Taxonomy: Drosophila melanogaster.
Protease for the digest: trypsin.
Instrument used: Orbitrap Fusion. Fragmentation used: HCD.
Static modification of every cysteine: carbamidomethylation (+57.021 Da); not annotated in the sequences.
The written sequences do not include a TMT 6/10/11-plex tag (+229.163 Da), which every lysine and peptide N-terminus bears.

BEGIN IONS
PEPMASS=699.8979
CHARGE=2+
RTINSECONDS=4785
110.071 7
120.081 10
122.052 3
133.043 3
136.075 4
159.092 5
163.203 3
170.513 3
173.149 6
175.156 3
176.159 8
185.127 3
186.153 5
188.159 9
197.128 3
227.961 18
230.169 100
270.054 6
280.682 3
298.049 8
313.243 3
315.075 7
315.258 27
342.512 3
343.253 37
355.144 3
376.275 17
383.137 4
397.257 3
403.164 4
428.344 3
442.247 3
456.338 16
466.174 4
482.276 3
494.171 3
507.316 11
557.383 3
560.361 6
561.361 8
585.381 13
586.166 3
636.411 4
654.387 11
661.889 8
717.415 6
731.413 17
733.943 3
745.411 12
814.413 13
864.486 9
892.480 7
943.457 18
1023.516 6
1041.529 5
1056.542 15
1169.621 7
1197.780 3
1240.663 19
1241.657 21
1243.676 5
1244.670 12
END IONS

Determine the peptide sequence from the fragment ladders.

The precursor sits at m/z 699.8979 with charge 2+, so the neutral mass is 1397.781 Da.

y series from the C-terminal end, starting value H2O + H+ (19.018):
y1 376.275: +357.257 = K(+229.16)
y2 507.316: +131.041 = M
y3 654.387: +147.071 = F
y4 814.413: +160.026 = C(+57.02)
y5 943.457: +129.044 = E
y6 1056.542: +113.085 = L/I
MH+ exceeds the last y ion by 342.25, corresponding to L/I with the terminal +229.16

With a proton (1.007) as the starting point, the b ladder from the N-terminus reads:
b1 343.253: +342.246 = L/I with the terminal +229.16
b2 456.338: +113.085 = L/I
b3 585.381: +129.043 = E
b4 745.411: +160.030 = C(+57.02)
b5 892.480: +147.069 = F
b6 1023.516: +131.036 = M
End of the b ladder to MH+ - H2O: 357.26 = K(+229.16)

We match the spectrum to IIECFMK, calculated mass 1397.782 Da. The steps do not tell L from I, so the letters chosen there are not shown by the ladders.

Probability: 99%
Fragment assignments: [(376.28, "y1+"), (507.32, "y2+"), (654.39, "y3+"), (814.41, "y4+"), (943.46, "y5+"), (1056.54, "y6+"), (343.25, "b1+"), (456.34, "b2+"), (585.38, "b3+"), (745.41, "b4+"), (892.48, "b5+"), (1023.52, "b6+"), (315.26, "a1+"), (428.34, "a2+"), (557.38, "a3+"), (717.42, "a4+"), (864.49, "a5+"), (403.16, "int. IEC"), (120.08, "immonium F"), (133.04, "immonium C(cam)"), (230.17, "whole tag")]